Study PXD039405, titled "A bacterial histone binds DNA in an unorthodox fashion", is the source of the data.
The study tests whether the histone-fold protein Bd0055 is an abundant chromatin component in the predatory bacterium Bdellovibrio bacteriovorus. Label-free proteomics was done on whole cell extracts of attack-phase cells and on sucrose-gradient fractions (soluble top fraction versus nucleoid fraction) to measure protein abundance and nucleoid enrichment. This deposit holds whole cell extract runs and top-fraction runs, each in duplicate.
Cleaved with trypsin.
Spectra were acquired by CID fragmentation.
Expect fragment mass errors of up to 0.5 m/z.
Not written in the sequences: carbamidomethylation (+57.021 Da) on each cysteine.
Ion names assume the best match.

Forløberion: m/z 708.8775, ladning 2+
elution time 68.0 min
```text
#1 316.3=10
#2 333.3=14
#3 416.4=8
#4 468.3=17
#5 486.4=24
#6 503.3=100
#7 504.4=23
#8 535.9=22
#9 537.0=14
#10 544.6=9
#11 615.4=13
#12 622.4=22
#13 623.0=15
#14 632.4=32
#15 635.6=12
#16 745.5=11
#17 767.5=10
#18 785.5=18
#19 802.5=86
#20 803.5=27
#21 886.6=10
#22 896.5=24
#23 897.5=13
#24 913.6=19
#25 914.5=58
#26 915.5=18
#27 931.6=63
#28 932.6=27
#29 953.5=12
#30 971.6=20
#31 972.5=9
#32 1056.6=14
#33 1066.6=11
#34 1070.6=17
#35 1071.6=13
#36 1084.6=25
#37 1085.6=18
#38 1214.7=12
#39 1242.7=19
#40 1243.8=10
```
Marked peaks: 333.3 [y3], 468.3 [b4-H2O], 486.4 [b4], 503.3 [y5], 504.4 [y5 isotope], 544.6 [y10++], 615.4 [b5], 632.4 [y6], 635.6 [y12-H2O++], 745.5 [y7], 767.5 [b7-H2O], 785.5 [b7], 802.5 [y8], 803.5 [y8 isotope], 886.6 [a8], 896.5 [b8-H2O], 913.6 [y9-H2O], 914.5 [b8], 915.5 [b8 isotope], 931.6 [y9], 932.6 [y9 isotope], 953.5 [b9-H2O], 971.6 [b9], 972.5 [b9 isotope], 1056.6 [a10], 1066.6 [b10-H2O], 1084.6 [b10], 1085.6 [b10 isotope], 1214.7 [a12], 1242.7 [b12], 1243.8 [b12 isotope]
Top candidate: ETVREGLEGISAR, 0.99
Modified residues: none
Chemical formula: C58H101N19O22
Theoretical neutral mass: 1415.7369 Da
Mass error: +2.5 ppm
Cleavages seen: 9 of 12
Precursor neutral mass: 1415.740 Da